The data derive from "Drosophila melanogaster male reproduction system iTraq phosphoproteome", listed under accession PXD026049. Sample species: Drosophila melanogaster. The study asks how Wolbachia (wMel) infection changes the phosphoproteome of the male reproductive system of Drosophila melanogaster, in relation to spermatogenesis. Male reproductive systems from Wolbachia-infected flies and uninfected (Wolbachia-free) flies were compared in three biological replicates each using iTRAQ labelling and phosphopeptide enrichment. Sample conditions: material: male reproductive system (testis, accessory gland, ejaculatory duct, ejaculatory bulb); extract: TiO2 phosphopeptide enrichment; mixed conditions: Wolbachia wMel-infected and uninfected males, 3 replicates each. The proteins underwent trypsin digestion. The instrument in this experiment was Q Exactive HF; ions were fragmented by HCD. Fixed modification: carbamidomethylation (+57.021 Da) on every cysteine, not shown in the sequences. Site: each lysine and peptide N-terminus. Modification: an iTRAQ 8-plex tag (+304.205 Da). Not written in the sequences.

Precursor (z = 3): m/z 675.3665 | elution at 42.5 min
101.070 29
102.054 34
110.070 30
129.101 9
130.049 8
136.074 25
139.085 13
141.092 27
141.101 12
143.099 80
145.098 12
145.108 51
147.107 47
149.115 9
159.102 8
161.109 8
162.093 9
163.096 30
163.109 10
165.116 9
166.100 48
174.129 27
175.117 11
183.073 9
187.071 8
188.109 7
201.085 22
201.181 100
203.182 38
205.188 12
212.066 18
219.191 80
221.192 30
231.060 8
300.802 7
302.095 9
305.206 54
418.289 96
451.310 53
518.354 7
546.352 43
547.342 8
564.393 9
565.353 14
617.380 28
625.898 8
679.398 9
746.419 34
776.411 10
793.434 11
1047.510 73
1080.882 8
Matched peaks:
  451.310 y1 +K
  565.353 y2 +N
  679.398 y3 +N
  793.434 y4 +N
  418.289 b1 +I
  546.352 b2 +Q
  617.380 b3 +A
  746.419 b4 +E
  1047.510 b7 +ADD
  547.342 y2-18
  776.411 y4-17
  518.354 a2
  302.095 internal ADD
  101.070 Q immonium
  102.054 E immonium
  305.206 cleaved tag
Plausible peptides:
  IQAEADDLANNNK (confidence 0.99)
Modifications: only the fixed ones
Chemical formula: C71[13C]14H142N24[15N]2O30
Source protein: Laminin subunit beta-1 (LanB1, P11046)
Location: 1370-1382
Taxon: Drosophila melanogaster
Observed mass: 2023.078 Da
Order not fixed by the main ion series: A5-D7, L8-A9